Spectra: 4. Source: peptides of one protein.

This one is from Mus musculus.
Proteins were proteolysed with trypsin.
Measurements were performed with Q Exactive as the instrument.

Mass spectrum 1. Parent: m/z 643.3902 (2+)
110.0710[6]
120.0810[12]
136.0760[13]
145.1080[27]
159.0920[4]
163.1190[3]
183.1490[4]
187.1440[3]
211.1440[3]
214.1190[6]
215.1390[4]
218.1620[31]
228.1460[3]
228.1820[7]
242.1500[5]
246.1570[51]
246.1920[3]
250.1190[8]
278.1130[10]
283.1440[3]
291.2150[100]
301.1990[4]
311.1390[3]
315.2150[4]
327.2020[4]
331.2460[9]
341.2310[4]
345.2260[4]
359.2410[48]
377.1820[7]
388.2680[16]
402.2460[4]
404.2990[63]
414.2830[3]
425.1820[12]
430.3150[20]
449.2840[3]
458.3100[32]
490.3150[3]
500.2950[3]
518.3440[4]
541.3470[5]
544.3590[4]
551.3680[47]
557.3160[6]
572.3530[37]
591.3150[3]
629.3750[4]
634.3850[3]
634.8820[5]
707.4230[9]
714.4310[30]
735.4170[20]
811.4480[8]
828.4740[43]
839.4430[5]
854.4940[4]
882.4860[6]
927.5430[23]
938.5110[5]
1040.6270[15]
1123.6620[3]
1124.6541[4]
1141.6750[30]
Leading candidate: [iTRAQ4plex]-TLVNYFLK[iTRAQ4plex] [99%]
Assigned peaks: 120.0810 (imm(F)), 136.0760 (imm(Y)), 145.1080 (whole tag), 214.1190 (internal-VN), 218.1620 (a1), 246.1570 (b1), 250.1190 (internal-NY-CO), 278.1130 (internal-NY), 283.1440 (internal-YF-CO), 291.2150 (y1), 311.1390 (internal-YF), 327.2020 (internal-LVN), 331.2460 (a2), 341.2310 (b2-H2O), 359.2410 (b2), 377.1820 (internal-VNY), 404.2990 (y2), 425.1820 (internal-NYF), 430.3150 (a3), 458.3100 (b3), 544.3590 (a4), 551.3680 (y3), 572.3530 (b4), 634.3850 (prec-H2O 2+), 634.8820 (prec-NH3 2+), 707.4230 (a5), 714.4310 (y4), 735.4170 (b5), 811.4480 (y5-NH3), 828.4740 (y5), 854.4940 (a6), 882.4860 (b6), 927.5430 (y6), 1040.6270 (y7)

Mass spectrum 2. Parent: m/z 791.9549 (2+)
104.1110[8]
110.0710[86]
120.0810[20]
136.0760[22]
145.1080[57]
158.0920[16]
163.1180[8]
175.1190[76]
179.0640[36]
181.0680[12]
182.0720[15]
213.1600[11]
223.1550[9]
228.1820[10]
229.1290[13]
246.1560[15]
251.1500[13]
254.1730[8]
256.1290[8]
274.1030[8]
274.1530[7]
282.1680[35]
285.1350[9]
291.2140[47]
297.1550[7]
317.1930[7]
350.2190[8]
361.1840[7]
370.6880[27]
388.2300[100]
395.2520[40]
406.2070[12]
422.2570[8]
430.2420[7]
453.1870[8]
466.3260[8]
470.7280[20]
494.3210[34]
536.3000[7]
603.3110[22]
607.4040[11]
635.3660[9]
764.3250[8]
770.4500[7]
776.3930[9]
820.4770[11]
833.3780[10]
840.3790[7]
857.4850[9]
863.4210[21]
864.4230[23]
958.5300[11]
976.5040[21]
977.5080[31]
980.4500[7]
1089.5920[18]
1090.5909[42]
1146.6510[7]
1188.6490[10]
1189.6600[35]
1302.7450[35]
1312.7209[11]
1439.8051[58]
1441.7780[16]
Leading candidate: [iTRAQ4plex]-HLVLLSSVSDAAAR [99%]
Assigned peaks: 110.0710 (imm(H)), 145.1080 (whole tag), 158.0920 (y1-NH3), 175.1190 (y1), 213.1600 (internal-LV), 229.1290 (y2-NH3), 246.1560 (y2), 254.1730 (a1), 274.1030 (internal-SDA), 282.1680 (b1), 317.1930 (y3), 388.2300 (y4), 395.2520 (b2), 466.3260 (a3), 494.3210 (b3), 607.4040 (b4), 776.3930 (y8), 863.4210 (y9), 976.5040 (y10), 1089.5920 (y11), 1188.6490 (y12)

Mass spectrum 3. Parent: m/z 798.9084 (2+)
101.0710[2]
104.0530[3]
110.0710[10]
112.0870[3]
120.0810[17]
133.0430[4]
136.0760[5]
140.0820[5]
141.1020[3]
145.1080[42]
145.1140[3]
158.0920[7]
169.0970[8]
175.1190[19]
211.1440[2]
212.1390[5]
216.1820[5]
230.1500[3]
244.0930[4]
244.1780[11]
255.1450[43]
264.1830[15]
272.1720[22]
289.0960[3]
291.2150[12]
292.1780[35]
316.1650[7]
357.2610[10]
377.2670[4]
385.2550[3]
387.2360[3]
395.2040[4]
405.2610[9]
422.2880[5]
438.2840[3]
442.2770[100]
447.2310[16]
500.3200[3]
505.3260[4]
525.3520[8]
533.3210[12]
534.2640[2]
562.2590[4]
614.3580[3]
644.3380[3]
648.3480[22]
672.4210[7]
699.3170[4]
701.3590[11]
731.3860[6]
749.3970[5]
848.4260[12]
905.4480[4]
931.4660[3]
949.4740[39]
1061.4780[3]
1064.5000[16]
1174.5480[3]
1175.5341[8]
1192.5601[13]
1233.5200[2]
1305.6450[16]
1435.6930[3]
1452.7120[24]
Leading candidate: [iTRAQ4plex]-FLQDTFGSDGLPR [99%]
Assigned peaks: 101.0710 (imm(Q)), 112.0870 (imm(R-NH3)), 120.0810 (imm(F)), 145.1080 (whole tag), 158.0920 (y1-NH3), 175.1190 (y1), 211.1440 (internal-LP), 244.0930 (internal-QD), 255.1450 (y2-NH3), 264.1830 (a1), 272.1720 (y2), 292.1780 (b1), 377.2670 (a2), 385.2550 (y3), 405.2610 (b2), 442.2770 (y4), 505.3260 (a3), 533.3210 (b3), 644.3380 (y6), 648.3480 (b4), 701.3590 (y7), 731.3860 (b5-H2O), 749.3970 (b5), 848.4260 (y8), 931.4660 (y9-H2O), 949.4740 (y9), 1064.5000 (y10), 1174.5480 (y11-H2O), 1175.5341 (y11-NH3), 1192.5601 (y11), 1305.6450 (y12)

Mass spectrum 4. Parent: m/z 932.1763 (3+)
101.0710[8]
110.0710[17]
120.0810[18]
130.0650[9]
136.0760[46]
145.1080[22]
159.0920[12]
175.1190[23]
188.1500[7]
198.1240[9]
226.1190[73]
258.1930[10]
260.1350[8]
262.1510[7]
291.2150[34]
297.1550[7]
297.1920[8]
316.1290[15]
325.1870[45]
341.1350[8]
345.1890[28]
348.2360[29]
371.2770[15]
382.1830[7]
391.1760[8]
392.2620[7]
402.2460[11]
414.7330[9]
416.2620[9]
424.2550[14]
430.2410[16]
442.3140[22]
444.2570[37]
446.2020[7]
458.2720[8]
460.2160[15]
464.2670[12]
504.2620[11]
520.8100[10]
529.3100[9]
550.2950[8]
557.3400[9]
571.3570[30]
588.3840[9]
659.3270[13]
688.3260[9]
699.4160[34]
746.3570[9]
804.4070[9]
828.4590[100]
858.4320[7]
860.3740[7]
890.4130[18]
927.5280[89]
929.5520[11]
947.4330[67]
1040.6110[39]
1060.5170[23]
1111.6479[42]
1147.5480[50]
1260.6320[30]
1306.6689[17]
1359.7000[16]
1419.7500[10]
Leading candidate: [iTRAQ4plex]-LLAEQEVLAPQVVLSLGGSSPYHSR [99%]
Assigned peaks: 101.0710 (imm(Q)), 110.0710 (imm(H)), 136.0760 (imm(Y)), 145.1080 (whole tag), 175.1190 (y1), 198.1240 (internal-PQ-CO), 226.1190 (internal-PQ), 258.1930 (b1), 262.1510 (y2), 297.1550 (internal-APQ), 325.1870 (internal-PQV), 371.2770 (b2), 382.1830 (y3-NH3), 424.2550 (internal-PQVV), 442.3140 (b3), 571.3570 (b4), 659.3270 (y5), 699.4160 (b5), 746.3570 (y6), 828.4590 (b6), 890.4130 (y8), 927.5280 (b7), 947.4330 (y9), 1040.6110 (b8), 1060.5170 (y10), 1111.6479 (b9), 1147.5480 (y11), 1260.6320 (y12), 1359.7000 (y13)

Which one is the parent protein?
Lysosomal alpha-mannosidase (Man2b1, O09159).

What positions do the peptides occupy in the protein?
FLQDTFGSDGLPR (178-190), TLVNYFLK (291-298), HLVLLSSVSDAAAR (843-856), LLAEQEVLAPQVVLSLGGSSPYHSR (859-883).

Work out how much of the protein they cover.
The protein has 1013 residues and they cover 60 of them (6%).